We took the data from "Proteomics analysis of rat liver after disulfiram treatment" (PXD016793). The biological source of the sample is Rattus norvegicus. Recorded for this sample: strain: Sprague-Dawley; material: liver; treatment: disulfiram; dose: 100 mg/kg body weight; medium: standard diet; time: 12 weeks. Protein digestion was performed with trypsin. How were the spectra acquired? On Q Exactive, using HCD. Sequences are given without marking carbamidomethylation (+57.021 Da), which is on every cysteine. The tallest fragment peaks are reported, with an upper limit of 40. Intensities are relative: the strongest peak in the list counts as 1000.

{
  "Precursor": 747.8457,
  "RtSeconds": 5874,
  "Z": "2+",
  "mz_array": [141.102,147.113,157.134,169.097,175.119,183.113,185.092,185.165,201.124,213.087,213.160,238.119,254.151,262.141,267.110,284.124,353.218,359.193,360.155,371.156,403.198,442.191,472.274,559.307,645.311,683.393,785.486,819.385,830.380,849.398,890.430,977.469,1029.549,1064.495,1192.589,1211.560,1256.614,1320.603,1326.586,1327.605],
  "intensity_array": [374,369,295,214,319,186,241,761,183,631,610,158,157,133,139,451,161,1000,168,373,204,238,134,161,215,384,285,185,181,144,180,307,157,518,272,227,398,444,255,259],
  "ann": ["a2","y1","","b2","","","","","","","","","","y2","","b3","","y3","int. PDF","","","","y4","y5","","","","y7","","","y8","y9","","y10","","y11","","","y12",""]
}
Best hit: APDFSSAMESLPDK (almost certain)
Mods: none
Molecular formula: C64H99N15O24S
Calculated monoisotopic mass: 1493.6708 Da
Matched intensity: 39%
Bonds covered: 11 of 13
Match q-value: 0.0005
Organism: Rattus norvegicus